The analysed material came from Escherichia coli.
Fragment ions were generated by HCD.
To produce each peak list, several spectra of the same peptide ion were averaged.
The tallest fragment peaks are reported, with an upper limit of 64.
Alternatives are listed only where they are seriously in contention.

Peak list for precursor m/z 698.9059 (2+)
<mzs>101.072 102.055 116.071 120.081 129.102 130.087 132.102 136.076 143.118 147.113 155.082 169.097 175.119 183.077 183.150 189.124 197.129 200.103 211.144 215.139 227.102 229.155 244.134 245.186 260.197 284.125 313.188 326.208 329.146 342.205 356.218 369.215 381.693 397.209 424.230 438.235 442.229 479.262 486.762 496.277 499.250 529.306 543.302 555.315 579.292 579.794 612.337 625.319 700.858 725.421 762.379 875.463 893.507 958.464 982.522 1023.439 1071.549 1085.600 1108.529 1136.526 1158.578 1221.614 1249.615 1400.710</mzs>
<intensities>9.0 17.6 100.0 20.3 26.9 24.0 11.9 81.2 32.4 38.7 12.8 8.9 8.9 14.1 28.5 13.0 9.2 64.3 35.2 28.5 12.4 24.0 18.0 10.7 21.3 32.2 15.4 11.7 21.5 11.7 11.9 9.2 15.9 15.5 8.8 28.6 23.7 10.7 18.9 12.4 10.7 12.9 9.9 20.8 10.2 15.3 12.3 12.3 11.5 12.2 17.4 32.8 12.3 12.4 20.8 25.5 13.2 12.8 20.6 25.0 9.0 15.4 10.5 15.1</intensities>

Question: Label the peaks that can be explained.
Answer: 132.102 y1; 245.186 y2; 200.103 b2; 313.188 b3; 442.229 b4; 555.315 b5; 725.421 b7; 982.522 b9; 183.077 b2-NH3; 101.072 Q immonium; 102.055 E immonium

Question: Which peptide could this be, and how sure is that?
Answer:
1) AQIELVAQEIGIL 99%

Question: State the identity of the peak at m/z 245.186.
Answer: Identity of m/z 245.186: y2 - the last 2 residues (IL), charge 1+.